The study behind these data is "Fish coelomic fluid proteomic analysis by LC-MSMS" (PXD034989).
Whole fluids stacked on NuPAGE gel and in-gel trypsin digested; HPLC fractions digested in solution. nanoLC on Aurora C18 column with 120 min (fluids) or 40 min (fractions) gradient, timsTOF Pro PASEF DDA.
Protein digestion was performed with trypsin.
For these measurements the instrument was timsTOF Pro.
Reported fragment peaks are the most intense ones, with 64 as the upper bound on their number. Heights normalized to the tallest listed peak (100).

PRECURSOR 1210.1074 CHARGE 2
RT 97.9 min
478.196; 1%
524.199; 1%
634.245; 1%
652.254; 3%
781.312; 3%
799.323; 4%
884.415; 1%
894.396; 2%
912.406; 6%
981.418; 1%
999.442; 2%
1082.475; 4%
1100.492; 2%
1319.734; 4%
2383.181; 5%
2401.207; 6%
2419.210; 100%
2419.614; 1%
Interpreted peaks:
524.20  b5
634.25  b7-H2O
652.25  b7
781.31  b8-H2O
799.32  b8
884.42  a9
894.40  b9-H2O
912.41  b9
981.42  b10-H2O
999.44  b10
1082.48  b11-H2O
1100.49  b11
1319.73  y12
2419.21  precursor
Shortlist:
#1 TDGSYGAFLSTPSSVWLTAFIAK	90%
Elemental formula: C113H167N25O34 | Theoretical neutral mass: 2418.2107 Da | Error: -4.3 ppm | Share of listed intensity explained: 91% | Bond coverage: 6 of 22 | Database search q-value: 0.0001 | Measured neutral mass: 2418.200 Da | Order taken from the database: T1-Y5, G6-A7, P12-K23